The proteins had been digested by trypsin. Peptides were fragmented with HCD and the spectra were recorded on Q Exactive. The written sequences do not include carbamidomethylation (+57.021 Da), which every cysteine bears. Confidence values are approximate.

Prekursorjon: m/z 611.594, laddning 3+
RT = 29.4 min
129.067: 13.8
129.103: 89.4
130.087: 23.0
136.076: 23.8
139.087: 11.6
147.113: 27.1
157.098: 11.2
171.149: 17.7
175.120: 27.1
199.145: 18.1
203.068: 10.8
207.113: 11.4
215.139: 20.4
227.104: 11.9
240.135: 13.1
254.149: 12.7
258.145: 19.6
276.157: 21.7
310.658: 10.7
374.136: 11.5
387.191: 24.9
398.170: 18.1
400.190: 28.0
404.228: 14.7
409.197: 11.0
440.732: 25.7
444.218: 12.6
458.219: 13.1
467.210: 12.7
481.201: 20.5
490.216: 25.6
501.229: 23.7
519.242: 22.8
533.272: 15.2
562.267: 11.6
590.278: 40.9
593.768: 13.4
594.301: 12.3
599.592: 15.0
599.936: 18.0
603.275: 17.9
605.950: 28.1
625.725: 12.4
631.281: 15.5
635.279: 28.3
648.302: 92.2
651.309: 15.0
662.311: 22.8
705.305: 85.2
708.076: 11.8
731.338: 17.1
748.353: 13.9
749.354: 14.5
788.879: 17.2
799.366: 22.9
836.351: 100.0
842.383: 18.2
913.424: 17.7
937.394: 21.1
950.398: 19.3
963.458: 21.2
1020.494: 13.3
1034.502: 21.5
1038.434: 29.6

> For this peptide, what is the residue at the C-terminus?
K, lysine.

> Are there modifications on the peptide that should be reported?
Yes (oxidation on M6).

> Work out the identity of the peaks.
  147.11 y1
  276.16 y2
  519.24 y4
  590.28 y5
  705.31 y6
  836.35 y7
  937.39 y8
  1038.43 y9
  501.23 b4
  648.30 b5
  398.17 b6++
  129.10 y1-H2O
  130.09 y1-NH3
  258.15 y2-H2O
  387.19 y3-H2O
  240.14 b2-NH3
  631.28 b5-NH3
  731.34 b6-CH4SO
  490.22 b8-H2O++

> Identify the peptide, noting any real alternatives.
{"KQEDFM(ox)TTMDANEEK": "99%"}
Probable second peptide in the scan: RFDSELSQAHEETQR/3 at m/z 611.63, with y1 175.12, y3 404.23, y4 533.27, b5 635.28, y5 662.31, y6 799.37, b8 963.46